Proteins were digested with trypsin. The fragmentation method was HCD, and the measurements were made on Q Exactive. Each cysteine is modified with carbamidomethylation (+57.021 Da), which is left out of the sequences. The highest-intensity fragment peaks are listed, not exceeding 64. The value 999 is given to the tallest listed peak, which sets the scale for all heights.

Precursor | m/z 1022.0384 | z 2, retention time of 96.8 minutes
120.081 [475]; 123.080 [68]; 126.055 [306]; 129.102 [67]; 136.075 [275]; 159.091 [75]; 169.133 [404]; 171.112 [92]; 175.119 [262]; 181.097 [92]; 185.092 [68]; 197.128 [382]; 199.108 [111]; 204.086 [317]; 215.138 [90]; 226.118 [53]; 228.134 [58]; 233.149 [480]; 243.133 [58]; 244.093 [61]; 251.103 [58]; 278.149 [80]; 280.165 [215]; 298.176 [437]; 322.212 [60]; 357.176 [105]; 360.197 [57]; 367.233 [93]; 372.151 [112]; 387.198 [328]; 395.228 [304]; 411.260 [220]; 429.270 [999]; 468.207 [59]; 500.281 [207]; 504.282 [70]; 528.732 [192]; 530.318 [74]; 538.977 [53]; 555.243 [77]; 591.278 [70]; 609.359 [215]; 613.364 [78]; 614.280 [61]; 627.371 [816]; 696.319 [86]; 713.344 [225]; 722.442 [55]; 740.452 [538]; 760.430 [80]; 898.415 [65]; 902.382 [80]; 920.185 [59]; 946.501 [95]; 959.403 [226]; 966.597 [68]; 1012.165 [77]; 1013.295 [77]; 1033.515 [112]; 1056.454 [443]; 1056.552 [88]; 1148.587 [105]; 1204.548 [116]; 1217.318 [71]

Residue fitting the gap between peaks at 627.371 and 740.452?
The residue mass of leucine or isoleucine (L/I) is 113.084, which matches the gap of 113.081.

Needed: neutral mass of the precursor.
That works out to 2042.062 Da: (m/z − 1.00728) × 2.

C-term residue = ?
L/I (leucine or isoleucine).

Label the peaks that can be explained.
  429.270 y4
  627.371 y6
  740.452 y7
  233.149 y2
  120.081 immonium F
  298.176 int TPV
  169.133 int PV-CO
  197.128 int PV
  395.228 int PTPV
  713.344 b6
  411.260 y4-H2O
  280.165 int TPV-H2O
  609.359 y6-H2O
  1204.548 b10
  372.151 int NEQ
  199.108 int PT
  357.176 b3
  171.112 int PT-CO
  181.097 int PT-H2O
  215.138 a2
  696.319 b6-NH3
  530.318 y5
  614.280 b5
  244.093 int EN
  468.207 b4-H2O
  228.134 int QV
  243.133 b2
  722.442 y7-H2O

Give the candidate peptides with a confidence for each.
{"IENEQVETNFVLPTPVTL": 0.99}

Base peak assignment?
The identity of the m/z 429.270 peak is y4: the last 4 residues (PVTL), charge 1+.